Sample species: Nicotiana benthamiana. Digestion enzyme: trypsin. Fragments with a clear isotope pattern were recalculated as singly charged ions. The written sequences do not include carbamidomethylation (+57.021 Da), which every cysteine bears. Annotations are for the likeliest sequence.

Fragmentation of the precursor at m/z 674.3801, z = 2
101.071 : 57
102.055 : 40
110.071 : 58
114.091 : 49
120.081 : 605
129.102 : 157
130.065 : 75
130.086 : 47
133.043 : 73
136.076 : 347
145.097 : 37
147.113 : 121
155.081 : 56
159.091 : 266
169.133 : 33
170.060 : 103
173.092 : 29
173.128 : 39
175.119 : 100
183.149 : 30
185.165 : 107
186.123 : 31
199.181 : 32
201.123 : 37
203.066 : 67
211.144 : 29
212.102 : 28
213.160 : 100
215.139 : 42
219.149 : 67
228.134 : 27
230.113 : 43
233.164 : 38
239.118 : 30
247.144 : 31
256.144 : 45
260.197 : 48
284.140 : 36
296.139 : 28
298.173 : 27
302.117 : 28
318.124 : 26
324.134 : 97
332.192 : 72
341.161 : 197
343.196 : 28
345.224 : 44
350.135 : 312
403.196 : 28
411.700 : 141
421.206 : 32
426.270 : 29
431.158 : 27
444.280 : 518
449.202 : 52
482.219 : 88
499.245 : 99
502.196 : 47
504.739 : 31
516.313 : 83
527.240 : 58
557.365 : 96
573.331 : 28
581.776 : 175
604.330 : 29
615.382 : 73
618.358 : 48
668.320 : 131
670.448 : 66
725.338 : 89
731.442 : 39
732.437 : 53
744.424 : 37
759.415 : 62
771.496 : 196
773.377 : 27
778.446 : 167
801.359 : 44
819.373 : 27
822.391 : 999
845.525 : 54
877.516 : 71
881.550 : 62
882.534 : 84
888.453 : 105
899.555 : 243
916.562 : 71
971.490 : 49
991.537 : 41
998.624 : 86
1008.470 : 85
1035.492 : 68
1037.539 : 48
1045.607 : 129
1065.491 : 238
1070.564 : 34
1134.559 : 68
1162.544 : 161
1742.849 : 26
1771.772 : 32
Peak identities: 147.113 (y(1)), 260.197 (y(2)), 444.280 (y(4)), 557.365 (y(5)), 670.448 (y(6)), 771.496 (y(7)), 899.555 (y(8)), 998.624 (y(9)), 203.066 (b(2)), 350.135 (b(3)), 449.202 (b(4)), 129.102 (y(1)-H2O), 130.086 (y(1)-NH3), 426.270 (y(4)-H2O), 881.550 (y(8)-H2O), 882.534 (y(8)-NH3), 773.377 (b(7)-H2O), 421.206 (a(4)), 298.173 (int. IPS), 343.196 (int. QTI), 101.071 (Imm-Q), 120.081 (Imm-F)
Plausible peptides:
- SDFVQTIIPSLK (prob. 0.99)
Mods: none; Molecular formula: C62H102N14O19; Calculated mass: 1346.7446 Da; Mass error: +0.8 ppm; Protein: Malonyltransferase (A0A288UJC0); Position in protein: 50-61; Measured neutral mass: 1346.746 Da; Stretches of unproven order: S1-D2, P9-S10